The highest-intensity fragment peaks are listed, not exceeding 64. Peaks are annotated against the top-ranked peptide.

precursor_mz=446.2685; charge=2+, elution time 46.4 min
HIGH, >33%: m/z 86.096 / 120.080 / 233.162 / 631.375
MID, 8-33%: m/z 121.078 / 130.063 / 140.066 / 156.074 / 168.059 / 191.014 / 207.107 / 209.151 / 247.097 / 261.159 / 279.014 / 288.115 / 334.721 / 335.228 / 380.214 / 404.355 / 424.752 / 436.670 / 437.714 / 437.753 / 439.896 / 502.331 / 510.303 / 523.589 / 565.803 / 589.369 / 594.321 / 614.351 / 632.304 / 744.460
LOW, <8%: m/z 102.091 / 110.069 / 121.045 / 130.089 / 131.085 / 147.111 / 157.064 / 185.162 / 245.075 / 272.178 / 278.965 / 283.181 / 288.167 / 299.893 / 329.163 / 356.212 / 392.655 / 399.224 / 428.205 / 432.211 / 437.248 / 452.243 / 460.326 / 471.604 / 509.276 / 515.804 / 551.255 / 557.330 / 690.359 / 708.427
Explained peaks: 120.080 = imm F | 233.162 = a2 | 86.096 = imm L/I | 631.375 = y5 | 261.159 = b2 | 502.331 = y4 | 437.753 = precursor-NH3²⁺ | 744.460 = y6 | 614.351 = y5-NH3 | 147.111 = y1
Putative IDs:
1) FLELK(carb)AK: 85%
2) something unlisted: 15%
Calculated mass: 890.5226 Da | Mass error: -0.1 ppm | Cleavages seen: 4 of 6 | Order not shown by the fragments: L4-A6

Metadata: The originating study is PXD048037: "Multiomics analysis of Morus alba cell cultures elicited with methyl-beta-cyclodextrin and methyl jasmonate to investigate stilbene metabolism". The sample is from Morus alba. Conditions of this sample: material: suspension culture cells; extract: total protein, phenol extraction, tryptic digest. The digesting enzyme was trypsin. MS/MS on 6550 iFunnel Q-TOF LC/MS, fragmentation by CID.